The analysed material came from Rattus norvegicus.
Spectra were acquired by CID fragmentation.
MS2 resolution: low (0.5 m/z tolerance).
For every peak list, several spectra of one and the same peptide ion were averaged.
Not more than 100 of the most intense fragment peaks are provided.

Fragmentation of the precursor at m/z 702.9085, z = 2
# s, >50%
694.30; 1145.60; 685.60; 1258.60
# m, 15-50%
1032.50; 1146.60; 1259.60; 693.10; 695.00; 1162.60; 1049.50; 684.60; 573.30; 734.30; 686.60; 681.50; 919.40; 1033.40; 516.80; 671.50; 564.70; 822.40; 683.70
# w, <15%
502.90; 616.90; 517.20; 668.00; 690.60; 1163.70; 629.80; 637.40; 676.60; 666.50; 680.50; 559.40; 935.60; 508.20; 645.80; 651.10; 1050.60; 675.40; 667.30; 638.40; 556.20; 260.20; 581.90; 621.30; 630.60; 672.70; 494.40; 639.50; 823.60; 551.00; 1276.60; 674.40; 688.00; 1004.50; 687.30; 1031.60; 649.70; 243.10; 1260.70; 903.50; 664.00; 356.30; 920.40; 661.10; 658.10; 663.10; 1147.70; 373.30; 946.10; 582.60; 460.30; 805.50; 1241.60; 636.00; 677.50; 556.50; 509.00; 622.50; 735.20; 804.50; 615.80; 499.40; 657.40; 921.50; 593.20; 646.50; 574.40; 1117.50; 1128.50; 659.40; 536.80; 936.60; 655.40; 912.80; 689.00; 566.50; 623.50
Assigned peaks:
260.20  y2 +LK
373.30  y3 +I
1049.50  y9
1162.60  y10 +L
581.90  y10^2
1276.60  y11 +N
556.20  b5
655.40  b6 +V
1032.50  b9 +TEF
1145.60  b10 +I
1258.60  b11 +L
1031.60  y9-H2O
1128.50  b10-NH3
1241.60  b11-NH3
1004.50  a9
1117.50  a10
694.30  parent-H2O^2
1033.40  b9 M+1
1050.60  y9 M+1
1146.60  b10 M+1
1163.70  y10 M+1
1259.60  b11 M+1
First choice: QNLTVVTEFILK
Estimated probability: 0.98
Intensity explained: 38%